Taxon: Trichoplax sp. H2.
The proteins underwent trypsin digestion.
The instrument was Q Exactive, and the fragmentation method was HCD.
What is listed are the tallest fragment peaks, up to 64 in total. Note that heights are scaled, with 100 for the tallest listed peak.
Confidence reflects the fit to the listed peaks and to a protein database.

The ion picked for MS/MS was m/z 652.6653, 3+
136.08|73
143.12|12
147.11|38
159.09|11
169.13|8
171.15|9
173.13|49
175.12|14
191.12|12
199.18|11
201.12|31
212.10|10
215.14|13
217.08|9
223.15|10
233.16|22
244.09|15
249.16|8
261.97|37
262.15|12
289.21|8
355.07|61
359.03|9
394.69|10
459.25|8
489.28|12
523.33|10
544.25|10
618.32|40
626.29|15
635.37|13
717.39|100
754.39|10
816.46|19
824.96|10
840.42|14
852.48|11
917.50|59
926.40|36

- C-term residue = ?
  It is arginine (R).

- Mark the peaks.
  y1 +R 175.12 | y2 +S 262.15 | y4 +NL 489.28 | y5 +E 618.32 | y6 +V 717.39 | y7 +V 816.46 | y8 +T 917.50 | y8^2 459.25 | b5 626.29 | b8 +NEG 926.40

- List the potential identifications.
  M[Oxidation]HELVNEGITVVENLSR
Confidence: confident